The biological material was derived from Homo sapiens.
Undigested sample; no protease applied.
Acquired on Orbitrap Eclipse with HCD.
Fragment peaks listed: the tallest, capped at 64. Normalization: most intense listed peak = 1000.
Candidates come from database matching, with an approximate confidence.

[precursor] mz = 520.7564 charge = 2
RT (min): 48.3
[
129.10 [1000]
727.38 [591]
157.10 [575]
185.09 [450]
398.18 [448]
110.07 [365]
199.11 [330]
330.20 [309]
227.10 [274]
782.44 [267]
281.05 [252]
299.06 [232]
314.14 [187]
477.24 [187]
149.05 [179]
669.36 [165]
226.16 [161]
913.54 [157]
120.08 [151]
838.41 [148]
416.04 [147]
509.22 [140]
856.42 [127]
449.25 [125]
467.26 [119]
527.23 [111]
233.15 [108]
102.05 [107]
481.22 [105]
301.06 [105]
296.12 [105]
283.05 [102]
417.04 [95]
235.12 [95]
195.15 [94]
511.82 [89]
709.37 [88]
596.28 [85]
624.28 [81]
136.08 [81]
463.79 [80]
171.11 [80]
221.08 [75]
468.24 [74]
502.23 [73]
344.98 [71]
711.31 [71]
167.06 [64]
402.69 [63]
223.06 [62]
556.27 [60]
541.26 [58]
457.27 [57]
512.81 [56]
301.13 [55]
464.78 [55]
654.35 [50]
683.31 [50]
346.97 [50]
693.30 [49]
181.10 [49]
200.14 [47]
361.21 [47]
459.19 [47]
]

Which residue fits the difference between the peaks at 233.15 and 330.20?
The match is proline (P): gap 97.05, residue mass 97.05.

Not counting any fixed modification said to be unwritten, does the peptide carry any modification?
No modification to report.

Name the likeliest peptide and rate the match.
SPEPYHPTL - 99%

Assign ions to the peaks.
727.38 [y_6], 157.10 [a_2], 185.09 [b_2], 398.18 [int. PYH], 110.07 [Imm-H], 330.20 [y_3], 314.14 [b_3], 477.24 [y_8(2+)], 838.41 [y_7-H2O], 856.42 [y_7], 449.25 [y_4-H2O], 467.26 [y_4], 527.23 [int. EPYH], 233.15 [y_2], 102.05 [Imm-E], 296.12 [b_3-H2O], 709.37 [y_6-H2O], 596.28 [int. PYHPT], 624.28 [int. PEPYH], 136.08 [Imm-Y], 468.24 [y_8-H2O(2+)], 711.31 [b_6], 683.31 [a_6], 693.30 [b_6-H2O]